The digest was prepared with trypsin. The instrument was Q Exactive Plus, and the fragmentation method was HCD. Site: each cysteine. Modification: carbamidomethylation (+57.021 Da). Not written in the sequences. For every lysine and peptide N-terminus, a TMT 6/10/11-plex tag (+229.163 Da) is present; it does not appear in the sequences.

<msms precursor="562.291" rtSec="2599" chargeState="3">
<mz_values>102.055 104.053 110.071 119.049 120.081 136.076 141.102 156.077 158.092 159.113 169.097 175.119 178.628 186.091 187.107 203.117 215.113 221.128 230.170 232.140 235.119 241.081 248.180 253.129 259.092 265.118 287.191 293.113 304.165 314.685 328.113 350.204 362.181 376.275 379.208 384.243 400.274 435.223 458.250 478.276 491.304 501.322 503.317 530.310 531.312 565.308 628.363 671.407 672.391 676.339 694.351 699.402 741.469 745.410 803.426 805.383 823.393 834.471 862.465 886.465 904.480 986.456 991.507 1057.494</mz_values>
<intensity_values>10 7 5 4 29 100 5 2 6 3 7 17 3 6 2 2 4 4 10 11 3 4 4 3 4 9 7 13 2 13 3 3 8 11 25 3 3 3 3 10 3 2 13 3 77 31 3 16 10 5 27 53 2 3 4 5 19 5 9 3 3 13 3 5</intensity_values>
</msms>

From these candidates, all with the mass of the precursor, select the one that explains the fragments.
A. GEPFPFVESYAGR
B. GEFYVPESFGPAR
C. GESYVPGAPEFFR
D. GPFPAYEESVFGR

Best fit: D

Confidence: firm
Peaks accounted for:
136.08 imm Y
531.31 b3+
699.40 b5+
565.31 y5+
120.08 imm F
694.35 y6+
379.21 y3+
823.39 y7+
175.12 y1+
671.41 a5+
503.32 a3+
986.46 y8+
293.11 YE internal
232.14 y2+
102.06 imm E
478.28 y4+
230.17 intact tag
265.12 YE-CO internal
862.47 b6+
362.18 y3-NH3+
169.10 PA internal
287.19 b1+
158.09 y1-NH3+
141.10 PA-CO internal
805.38 y7-H2O+
676.34 y6-H2O+
1057.49 y9+
834.47 a6+
215.11 y2-NH3+
259.09 EE internal
241.08 EE-H2O internal
628.36 b4+
991.51 b7+
159.11 SV-CO internal
384.24 b2+
304.17 VFG internal
187.11 SV internal